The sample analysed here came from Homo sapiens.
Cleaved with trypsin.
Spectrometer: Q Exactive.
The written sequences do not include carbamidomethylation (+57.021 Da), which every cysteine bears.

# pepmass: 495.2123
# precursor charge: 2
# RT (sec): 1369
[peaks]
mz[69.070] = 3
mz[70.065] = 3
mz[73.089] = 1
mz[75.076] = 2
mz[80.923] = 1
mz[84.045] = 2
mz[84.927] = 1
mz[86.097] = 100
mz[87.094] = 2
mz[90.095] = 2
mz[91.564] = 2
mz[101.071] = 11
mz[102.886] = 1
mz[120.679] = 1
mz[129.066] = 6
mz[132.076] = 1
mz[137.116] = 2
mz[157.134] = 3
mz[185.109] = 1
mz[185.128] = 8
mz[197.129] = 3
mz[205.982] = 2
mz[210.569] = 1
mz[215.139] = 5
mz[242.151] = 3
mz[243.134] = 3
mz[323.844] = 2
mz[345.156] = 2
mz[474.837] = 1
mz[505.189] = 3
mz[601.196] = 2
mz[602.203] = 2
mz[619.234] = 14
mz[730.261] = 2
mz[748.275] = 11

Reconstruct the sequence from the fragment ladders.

Precursor neutral mass is 988.410 Da (m/z 495.2123, charge state 2+).

y series from the C-terminal end, starting value H2O + H+ (19.018):
y1 185.128: +166.110 = R(+10.01)
y2 345.156: +160.028 = C(+57.02)
y3 505.189: +160.033 = C(+57.02)
y4 619.234: +114.045 = N
y5 748.275: +129.041 = E
Mass difference, last y ion to MH+: 241.14 = maybe L/I + Q; order not shown

b ions: N-terminus first, starting mass one proton (1.007):
b ion 129.066: +128.059 = maybe Q, or A + G; order not shown
b ion 242.151: +113.085 = L/I

The steps fix <gap 128.059>LENCCR[+10.0083], where a mass stands for residues that they leave open. L stands for leucine or isoleucine, which have the same mass.

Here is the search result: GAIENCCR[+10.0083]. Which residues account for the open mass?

128.059 = GA (calculated 128.059)
Calculated mass 988.409 Da; observed 988.410 Da.

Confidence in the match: 99%
Peak annotations:
84.045 immonium E-H2O
86.097 immonium L/I
101.071 a2
129.066 b2
185.128 y1
215.139 int. IE-CO
242.151 b3
243.134 int. IE
345.156 y2
505.189 y3
602.203 y4-NH3
619.234 y4
730.261 y5-H2O
748.275 y5